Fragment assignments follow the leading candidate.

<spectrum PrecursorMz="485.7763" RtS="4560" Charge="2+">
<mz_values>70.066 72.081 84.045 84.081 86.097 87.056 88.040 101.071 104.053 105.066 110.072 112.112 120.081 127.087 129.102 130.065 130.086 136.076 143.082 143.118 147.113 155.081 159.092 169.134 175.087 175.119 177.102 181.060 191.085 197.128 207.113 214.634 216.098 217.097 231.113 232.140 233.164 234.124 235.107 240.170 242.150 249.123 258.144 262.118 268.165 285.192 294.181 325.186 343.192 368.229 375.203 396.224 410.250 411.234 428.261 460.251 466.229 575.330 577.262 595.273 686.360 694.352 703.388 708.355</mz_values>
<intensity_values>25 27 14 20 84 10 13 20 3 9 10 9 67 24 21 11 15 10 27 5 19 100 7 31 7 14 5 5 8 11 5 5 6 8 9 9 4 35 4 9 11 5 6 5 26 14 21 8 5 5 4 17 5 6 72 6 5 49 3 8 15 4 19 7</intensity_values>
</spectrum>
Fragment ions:
mz,ion
155.081,b(2)
86.097,imm(L/I)
575.330,y(4)
268.165,b(3)
70.066,imm(P)
127.087,a(2)
129.102,y(1)-H2O
84.081,imm(K-NH3)
101.071,imm(Q)
703.388,y(5)
147.113,y(1)
396.224,b(4)
130.086,y(1)-NH3
686.360,y(5)-NH3
84.045,imm(Q-NH3)
242.150,internal-LQ
136.076,imm(Y)
110.072,imm(H)
240.170,a(3)
368.229,a(4)
Proposed peptide: GPLQHKYK
P(correct): 90%
PTMs: none; Chemical formula: C45H71N13O11; Calculated mass: 969.5396 Da; Matched intensity: 49%; Backbone bonds with an ion: 4 of 7; Species: Dicentrarchus labrax; Precursor neutral mass: 969.538 Da; Stretches of unproven order: G1-P2, H5-Y7

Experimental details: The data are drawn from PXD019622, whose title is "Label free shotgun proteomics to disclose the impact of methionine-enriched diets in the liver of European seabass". Organism of origin: Dicentrarchus labrax. Experimental condition: material: liver; time: 85 days of feeding. Protein digestion was performed with trypsin. Instrument: Q Exactive.